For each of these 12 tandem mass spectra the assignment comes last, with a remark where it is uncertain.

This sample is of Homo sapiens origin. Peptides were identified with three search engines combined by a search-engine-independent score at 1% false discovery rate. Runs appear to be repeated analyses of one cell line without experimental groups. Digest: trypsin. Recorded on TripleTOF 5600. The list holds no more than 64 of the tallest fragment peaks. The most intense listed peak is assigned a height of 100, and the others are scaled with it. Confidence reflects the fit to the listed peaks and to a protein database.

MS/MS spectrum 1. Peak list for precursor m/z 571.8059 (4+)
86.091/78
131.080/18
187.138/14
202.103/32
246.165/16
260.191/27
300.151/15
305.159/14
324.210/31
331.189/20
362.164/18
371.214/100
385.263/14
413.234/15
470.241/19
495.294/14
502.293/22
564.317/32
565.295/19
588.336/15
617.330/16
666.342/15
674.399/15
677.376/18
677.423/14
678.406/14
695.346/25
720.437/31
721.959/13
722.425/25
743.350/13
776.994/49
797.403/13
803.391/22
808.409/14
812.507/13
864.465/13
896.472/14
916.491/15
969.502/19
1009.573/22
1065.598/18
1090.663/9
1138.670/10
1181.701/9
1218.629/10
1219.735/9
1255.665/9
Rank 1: AVEILADIIQNSTLGEAEIER (confidence 90%)
Molecular formula: C98H166N26O36 | Theoretical neutral mass: 2283.1958 Da | Error: -0.6 ppm | Intensity explained: 8% | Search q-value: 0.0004 | From protein: Mitochondrial-processing peptidase subunit beta (PMPCB, O75439) | Observed mass: 2283.194 Da | Order not shown by the fragments: A1-E3, L5-T13, G15-E16, A17-R21
Explained peaks: y5 617.330; y7 803.391; y8 916.491; b3 300.151; b4 413.234

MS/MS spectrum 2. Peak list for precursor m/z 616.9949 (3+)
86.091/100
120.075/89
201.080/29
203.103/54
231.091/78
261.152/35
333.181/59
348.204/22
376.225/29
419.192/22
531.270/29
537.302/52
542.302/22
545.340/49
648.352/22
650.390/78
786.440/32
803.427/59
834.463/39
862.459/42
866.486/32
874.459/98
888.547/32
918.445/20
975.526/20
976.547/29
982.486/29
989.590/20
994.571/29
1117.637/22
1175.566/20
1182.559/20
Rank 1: YLVEVEELAEEVLADK (confidence 90%)
Molecular formula: C83H133N17O30 | Theoretical neutral mass: 1847.9404 Da | Error: +12.1 ppm | Intensity explained: 28% | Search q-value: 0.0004 | From protein: p53 and DNA damage-regulated protein 1 (PDRG1, Q9NUG6) | Observed mass: 1847.963 Da | Order not shown by the fragments: Y1-V3, E4-L8, V12-L13, A14-K16
Explained peaks: y3 333.181; y5 545.340; y7 803.427; y8 874.459; b3 376.225; b8 975.526; b10 1175.566; y15-H2O^2+ 834.463

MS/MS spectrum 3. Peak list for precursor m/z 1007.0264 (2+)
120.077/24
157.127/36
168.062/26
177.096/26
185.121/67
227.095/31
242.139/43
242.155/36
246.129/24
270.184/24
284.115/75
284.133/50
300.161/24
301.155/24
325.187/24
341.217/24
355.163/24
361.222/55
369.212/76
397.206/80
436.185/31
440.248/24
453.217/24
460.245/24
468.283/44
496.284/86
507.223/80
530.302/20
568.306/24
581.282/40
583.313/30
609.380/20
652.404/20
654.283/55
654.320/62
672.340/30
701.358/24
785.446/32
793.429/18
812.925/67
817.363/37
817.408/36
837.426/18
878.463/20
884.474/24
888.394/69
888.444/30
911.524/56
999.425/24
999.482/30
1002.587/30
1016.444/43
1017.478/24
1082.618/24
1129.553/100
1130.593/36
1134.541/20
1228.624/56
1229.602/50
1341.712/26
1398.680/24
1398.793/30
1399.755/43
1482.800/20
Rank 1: ALGFPEGLVIQAYFAC(+57.02)EK (confidence 99%)
Molecular formula: C94H141N21O26S | Theoretical neutral mass: 2012.0077 Da | Error: +15.1 ppm | Intensity explained: 33% | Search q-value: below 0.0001 | From protein: UV excision repair protein RAD23 homolog B (RAD23B, P54727) | Observed mass: 2012.038 Da | Order not shown by the fragments: A1-G7, C16-K18
Explained peaks: y3 436.185; y4 507.223; y5 654.283; y6 817.363; y7 888.394; y8 1016.444; y9 1129.553; y10 1228.624; y11 1341.712; b7 672.340; b9 884.474; y8-NH3 999.425; b7-H2O 654.320; internal-GLV 270.184; internal-VIQ 341.217; internal-PEGL 397.206; internal-AYFA 453.217

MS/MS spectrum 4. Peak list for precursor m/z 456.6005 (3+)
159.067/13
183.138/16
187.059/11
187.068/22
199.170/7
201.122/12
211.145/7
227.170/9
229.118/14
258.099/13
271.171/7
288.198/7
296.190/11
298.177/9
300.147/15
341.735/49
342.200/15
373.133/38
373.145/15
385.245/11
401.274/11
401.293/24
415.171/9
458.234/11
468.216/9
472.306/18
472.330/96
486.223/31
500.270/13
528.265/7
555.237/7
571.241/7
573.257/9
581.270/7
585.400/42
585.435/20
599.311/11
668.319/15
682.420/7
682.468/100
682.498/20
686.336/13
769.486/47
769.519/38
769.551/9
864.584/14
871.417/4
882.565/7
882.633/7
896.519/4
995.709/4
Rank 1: DAADLLSPLALLR (confidence 99%)
Molecular formula: C61H106N16O19 | Theoretical neutral mass: 1366.7820 Da | Error: -1.7 ppm | Intensity explained: 64% | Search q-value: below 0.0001 | From protein: Major facilitator superfamily domain-containing protein 10 (MFSD10, Q14728) | Observed mass: 1366.780 Da | Order not shown by the fragments: D1-A2, A3-D4, L12-R13
Explained peaks: y2 288.198; y3 401.293; y4 472.330; y5 585.400; y6 682.468; y6^2+ 341.735; y7 769.486; y7^2+ 385.245; y8 882.565; b2 187.068; b4 373.133; b5 486.223; b6 599.311; b7 686.336; y2-NH3 271.171; b5-H2O 468.216; b7-H2O 668.319; internal-LS 201.122; internal-PL 211.145; internal-DL 229.118; internal-LSP 298.177; internal-DLL 342.200

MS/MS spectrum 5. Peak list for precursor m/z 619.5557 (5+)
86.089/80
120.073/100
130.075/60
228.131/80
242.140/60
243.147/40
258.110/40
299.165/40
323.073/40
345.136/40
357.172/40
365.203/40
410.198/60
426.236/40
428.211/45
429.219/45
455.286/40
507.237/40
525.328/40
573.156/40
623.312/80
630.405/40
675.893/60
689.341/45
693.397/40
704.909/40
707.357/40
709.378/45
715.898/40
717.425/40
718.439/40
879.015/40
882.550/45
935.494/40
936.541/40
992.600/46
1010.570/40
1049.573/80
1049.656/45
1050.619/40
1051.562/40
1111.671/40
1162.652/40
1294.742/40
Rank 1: NLEAIVQEIKPTALIGVAAIGGAFSEQILK (confidence 60%)
Observed mass: 3092.742 Da
Explained peaks: y6 717.425; y10 1049.573; y11 1162.652; b2 228.131; b3 357.172; b4 428.211; b9 1010.570; y14-H2O^2+ 693.397; b4-H2O 410.198

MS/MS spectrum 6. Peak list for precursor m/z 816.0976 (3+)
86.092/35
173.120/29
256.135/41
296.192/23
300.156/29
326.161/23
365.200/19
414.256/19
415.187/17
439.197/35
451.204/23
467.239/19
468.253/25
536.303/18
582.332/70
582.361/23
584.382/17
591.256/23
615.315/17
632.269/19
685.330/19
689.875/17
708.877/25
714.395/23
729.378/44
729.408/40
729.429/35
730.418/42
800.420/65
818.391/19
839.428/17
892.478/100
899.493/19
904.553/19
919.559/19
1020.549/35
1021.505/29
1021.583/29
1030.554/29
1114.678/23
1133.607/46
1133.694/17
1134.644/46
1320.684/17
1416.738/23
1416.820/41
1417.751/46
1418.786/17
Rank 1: TVGAGSLVDVMPWLQYFPNPVR (confidence 90%)
Molecular formula: C114H172N28O30S | Theoretical neutral mass: 2445.2515 Da | Error: +8.0 ppm | Intensity explained: 33% | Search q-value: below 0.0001 | From protein: Cytochrome P450 1B1 (CYP1B1, Q16678) | Observed mass: 2445.271 Da | Order not shown by the fragments: T1-D9, P12-W13, L14-Q15, P18-R22
Explained peaks: y5 582.332; y6 729.408; y6^2+ 365.200; y7 892.478; y9 1133.607; y11 1416.738; y11^2+ 708.877; b9 800.420; b10 899.493; y4-NH3 468.253; internal-QYF 439.197

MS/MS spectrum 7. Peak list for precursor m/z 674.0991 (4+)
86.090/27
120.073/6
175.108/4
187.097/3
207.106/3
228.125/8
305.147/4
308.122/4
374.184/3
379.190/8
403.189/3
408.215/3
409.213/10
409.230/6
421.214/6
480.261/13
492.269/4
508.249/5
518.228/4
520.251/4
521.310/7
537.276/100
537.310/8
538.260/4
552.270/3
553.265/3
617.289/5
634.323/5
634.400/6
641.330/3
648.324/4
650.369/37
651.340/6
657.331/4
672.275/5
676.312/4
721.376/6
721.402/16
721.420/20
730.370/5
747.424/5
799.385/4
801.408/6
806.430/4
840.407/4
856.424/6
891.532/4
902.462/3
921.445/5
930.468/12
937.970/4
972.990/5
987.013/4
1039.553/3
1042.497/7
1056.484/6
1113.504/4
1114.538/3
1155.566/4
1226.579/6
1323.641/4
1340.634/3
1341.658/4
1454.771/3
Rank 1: VSGYLNLAADLAHNFTDGLAIGASFR (confidence 90%)
Molecular formula: C121H185N33O37 | Theoretical neutral mass: 2692.3609 Da | Error: +2.4 ppm | Intensity explained: 47% | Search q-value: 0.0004 | From protein: Zinc transporter SLC39A7 (SLC39A7, Q92504) | Observed mass: 2692.367 Da | Order not shown by the fragments: V1-N6, L7-G18, S24-R26
Explained peaks: y3 409.213; y4 480.261; y5 537.276; y6 650.369; y7 721.402; b6 634.323; b18^2+ 930.468; b19^2+ 987.013; y5-NH3 520.251; y8-NH3^2+ 409.230; b6-NH3 617.289; b7-NH3 730.370; b8-NH3 801.408; b18-H2O^2+ 921.445; internal-SGYL 421.214

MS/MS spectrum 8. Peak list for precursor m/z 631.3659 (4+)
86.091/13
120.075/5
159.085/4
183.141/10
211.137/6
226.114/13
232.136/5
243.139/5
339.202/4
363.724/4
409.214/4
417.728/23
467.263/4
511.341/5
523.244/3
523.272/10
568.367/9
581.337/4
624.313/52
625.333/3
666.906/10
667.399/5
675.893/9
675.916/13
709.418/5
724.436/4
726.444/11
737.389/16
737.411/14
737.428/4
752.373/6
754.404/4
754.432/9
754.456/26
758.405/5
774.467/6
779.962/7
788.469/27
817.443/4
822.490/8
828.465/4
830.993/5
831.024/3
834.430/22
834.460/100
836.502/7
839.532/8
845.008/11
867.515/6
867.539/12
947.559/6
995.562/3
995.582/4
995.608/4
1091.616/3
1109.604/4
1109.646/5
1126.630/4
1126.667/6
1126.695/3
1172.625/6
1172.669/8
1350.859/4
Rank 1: QRLLGWIQNKLPQLPITNFSR (confidence 99%)
Molecular formula: C116H188N34O29 | Theoretical neutral mass: 2521.4281 Da | Error: +2.5 ppm | Intensity explained: 59% | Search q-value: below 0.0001 | From protein: Filamin-A (FLNA, P21333) | Observed mass: 2521.434 Da | Order not shown by the fragments: Q1-L4, K10-L11, F19-R21
Explained peaks: y3 409.214; y4 523.272; y5 624.313; y6 737.389; y7 834.460; y7^2+ 417.728; y10 1172.625; y14^2+ 828.465; b4 511.341; b5 568.367; b6 754.432; b7 867.515; b8 995.582; b9 1109.604; b11^2+ 675.893; b12^2+ 724.436; b13^2+ 788.469; b14^2+ 845.008; b17^3+ 667.399; b6-NH3 737.411; b9-H2O 1091.616; b11-H2O^2+ 666.906; b14-NH3^2+ 836.502; a6 726.444; a7 839.532; internal-LPQ 339.202

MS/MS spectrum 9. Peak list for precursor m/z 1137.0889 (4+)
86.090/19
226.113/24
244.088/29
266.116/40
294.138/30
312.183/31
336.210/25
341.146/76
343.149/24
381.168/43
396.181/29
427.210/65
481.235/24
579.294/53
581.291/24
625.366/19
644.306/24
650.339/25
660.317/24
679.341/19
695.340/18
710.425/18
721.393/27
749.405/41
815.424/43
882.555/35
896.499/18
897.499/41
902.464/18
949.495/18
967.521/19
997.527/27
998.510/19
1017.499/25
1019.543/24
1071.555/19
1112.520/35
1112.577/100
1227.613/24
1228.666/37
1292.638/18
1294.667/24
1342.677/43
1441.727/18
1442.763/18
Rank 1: VVHQDVAFTDPTLDSTEINVPQDILGIWVDPIDSTYQYIK (confidence 90%)
Molecular formula: C207H314N48O67 | Theoretical neutral mass: 4544.2639 Da | Error: +13.8 ppm | Intensity explained: 40% | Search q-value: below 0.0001 | From protein: Inositol polyphosphate 1-phosphatase (INPP1, P49441) | Observed mass: 4544.326 Da | Order not shown by the fragments: V1-H3, Q4-D5, V6-A7, F8-T9, P11-W28, P31-I32, T35-K40
Explained peaks: y6 815.424; y7 902.464; y8 1017.499; y10 1227.613; y11 1342.677; y12 1441.727; b3 336.210; b5 579.294; b7 749.405; b9 997.527; b10 1112.520; y9-H2O 1112.577; b12-H2O 1292.638; internal-PQD 341.146

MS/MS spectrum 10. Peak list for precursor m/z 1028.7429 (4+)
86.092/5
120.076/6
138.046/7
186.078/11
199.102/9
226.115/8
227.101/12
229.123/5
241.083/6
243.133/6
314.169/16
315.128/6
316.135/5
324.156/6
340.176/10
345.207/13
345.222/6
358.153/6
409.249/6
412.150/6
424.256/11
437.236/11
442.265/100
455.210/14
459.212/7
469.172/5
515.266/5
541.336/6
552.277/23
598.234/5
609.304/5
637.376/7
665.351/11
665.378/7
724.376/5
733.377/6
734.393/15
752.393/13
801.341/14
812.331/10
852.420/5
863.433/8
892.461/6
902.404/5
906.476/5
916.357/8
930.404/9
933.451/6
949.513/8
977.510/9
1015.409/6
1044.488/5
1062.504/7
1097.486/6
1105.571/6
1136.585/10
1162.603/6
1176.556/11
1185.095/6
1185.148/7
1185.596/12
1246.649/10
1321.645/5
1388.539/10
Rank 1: GQEEGGGWDVEEDLELPPELDISPGAAGGAEDGFFVPPTK (confidence 90%)
Molecular formula: C182H267N43O66 | Theoretical neutral mass: 4110.8858 Da | Error: +13.8 ppm | Intensity explained: 37% | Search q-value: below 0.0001 | From protein: Coatomer subunit alpha (COPA, P53621) | Observed mass: 4110.942 Da | Order not shown by the fragments: G1-E3, E4-D9, E11-D13, L14-L16, P17-A27, G28-A30, E31-F35, P38-K40
Explained peaks: y3 345.207; y4 442.265; y5 541.336; y10 1136.585; y13 1321.645; y24^2+ 1185.095; b3 315.128; b9 916.357; b10 1015.409; b13 1388.539; y4-H2O 424.256; y24-NH3^2+ 1176.556; internal-PPE 324.156; internal-GGGW 358.153; internal-PPELDI 665.351; y24^2+ isotope 1185.596

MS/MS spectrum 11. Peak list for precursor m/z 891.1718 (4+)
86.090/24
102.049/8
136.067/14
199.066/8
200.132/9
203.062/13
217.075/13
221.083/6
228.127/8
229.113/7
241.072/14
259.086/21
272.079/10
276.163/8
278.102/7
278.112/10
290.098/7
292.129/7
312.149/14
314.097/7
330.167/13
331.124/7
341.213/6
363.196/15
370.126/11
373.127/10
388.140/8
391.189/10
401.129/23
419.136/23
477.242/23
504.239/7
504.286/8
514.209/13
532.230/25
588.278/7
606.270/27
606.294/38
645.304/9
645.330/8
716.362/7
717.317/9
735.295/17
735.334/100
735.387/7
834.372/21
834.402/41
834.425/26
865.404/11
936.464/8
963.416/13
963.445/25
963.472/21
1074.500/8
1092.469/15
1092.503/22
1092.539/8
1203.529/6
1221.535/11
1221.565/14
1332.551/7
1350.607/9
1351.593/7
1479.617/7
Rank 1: SDSEIIGYALDTLYNIISNEEEEEVEENSTR (confidence 99%)
Molecular formula: C150H233N37O63 | Theoretical neutral mass: 3560.6166 Da | Error: +11.6 ppm | Intensity explained: 52% | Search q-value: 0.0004 | From protein: General vesicular transport factor p115 (USO1, O60763) | Observed mass: 3560.658 Da | Order not shown by the fragments: S1-D2, G7-Y8, A9-N19, T30-R31
Explained peaks: y2 276.163; y3 363.196; y4 477.242; y5 606.294; y6 735.334; y7 834.402; y8 963.445; y9 1092.469; y10 1221.535; y12 1479.617; b2 203.062; b3 290.098; b4 419.136; b5 532.230; b6 645.304; b8 865.404; y5-H2O 588.278; y6-H2O 717.317; y10-H2O 1203.529; y11-H2O 1332.551; b4-H2O 401.129; b5-H2O 514.209; internal-YN 278.112; internal-GYA 292.129; internal-SEI 330.167; internal-SNE 331.124; internal-LYNI 504.286

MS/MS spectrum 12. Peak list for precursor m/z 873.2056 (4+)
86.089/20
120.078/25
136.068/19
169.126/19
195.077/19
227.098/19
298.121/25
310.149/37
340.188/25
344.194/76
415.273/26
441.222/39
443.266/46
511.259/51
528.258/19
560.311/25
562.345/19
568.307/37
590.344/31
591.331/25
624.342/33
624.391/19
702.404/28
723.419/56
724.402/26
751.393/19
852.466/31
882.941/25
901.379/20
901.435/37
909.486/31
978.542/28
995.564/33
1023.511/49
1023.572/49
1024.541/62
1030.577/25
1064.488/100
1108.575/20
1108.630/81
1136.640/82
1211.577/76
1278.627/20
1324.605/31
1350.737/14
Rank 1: RQPELVEGNLPVFVFPTELIFYADDQSTHK (confidence 90%)
Molecular formula: C161H241N39O48 | Theoretical neutral mass: 3488.7616 Da | Error: +9.1 ppm | Intensity explained: 19% | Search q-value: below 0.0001 | From protein: Motile sperm domain-containing protein 1 (MOSPD1, Q9UJG1) | Observed mass: 3488.793 Da | Order not shown by the fragments: R1-E4, L10-F15, P16-L19, I20-K30
Explained peaks: y11 1324.605; y15^2+ 882.941; b4 511.259; b5 624.342; b6 723.419; b7 852.466; b8 909.486; b9 1023.511